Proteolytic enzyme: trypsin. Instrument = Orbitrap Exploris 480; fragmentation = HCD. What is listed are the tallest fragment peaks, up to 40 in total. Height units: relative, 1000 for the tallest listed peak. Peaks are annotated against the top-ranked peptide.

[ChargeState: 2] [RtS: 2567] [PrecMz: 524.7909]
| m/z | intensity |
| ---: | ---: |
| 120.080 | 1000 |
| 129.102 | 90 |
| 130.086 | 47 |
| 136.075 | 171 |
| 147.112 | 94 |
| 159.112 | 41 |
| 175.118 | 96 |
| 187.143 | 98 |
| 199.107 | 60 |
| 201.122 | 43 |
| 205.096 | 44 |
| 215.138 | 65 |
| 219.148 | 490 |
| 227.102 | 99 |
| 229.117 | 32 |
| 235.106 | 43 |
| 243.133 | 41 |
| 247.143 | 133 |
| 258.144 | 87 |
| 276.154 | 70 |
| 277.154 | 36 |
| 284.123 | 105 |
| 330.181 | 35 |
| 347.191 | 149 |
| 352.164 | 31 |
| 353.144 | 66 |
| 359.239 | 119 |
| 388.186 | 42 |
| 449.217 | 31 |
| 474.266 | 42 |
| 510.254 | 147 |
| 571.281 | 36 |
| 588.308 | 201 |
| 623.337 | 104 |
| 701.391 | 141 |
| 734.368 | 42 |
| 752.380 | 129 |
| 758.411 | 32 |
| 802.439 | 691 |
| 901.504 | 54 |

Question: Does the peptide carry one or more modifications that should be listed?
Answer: No, there is none to report.

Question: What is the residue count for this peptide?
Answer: Length: 9 residues.

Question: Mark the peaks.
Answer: {"120.080": "immonium F", "802.439": "y7", "219.148": "a2", "588.308": "y5", "701.391": "y6", "247.143": "b2", "359.239": "y3", "187.143": "int TL-CO", "175.118": "y1", "215.138": "int TL", "901.504": "y8", "201.122": "int VT", "474.266": "y4", "571.281": "y5-NH3", "330.181": "b3-H2O"}

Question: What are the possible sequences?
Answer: FVTLNDALR (99%)

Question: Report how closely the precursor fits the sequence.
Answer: Taking 524.7929 as the calculated m/z, the error equals -3.9 ppm.

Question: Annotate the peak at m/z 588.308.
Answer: m/z 588.308 is labelled y5, which refers to the last 5 residues (NDALR), charge 1+.